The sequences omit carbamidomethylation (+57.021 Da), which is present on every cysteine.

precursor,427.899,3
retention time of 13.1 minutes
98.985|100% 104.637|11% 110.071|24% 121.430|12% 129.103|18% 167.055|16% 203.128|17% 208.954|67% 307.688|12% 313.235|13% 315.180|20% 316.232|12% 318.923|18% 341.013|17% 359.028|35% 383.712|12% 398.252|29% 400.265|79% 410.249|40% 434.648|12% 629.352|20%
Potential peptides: {"SGKGSVHHVAFR": "about even"}
Measured neutral mass: 1280.675 Da
Marked peaks: 110.071 = imm. H; 315.180 = y5^2; 629.352 = y5; 383.712 = y6^2

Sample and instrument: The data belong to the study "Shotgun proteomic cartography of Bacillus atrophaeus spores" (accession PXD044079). The sample was obtained from Bacillus atrophaeus ATCC 9372. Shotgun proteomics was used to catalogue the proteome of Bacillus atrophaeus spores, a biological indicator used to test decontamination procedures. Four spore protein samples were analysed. Experimental condition: strain: ATCC 9372; material: spores; extract: SDS-PAGE single band, trypsin digest. Enzyme used for proteolysis: trypsin. Acquisition was done on Q Exactive HF.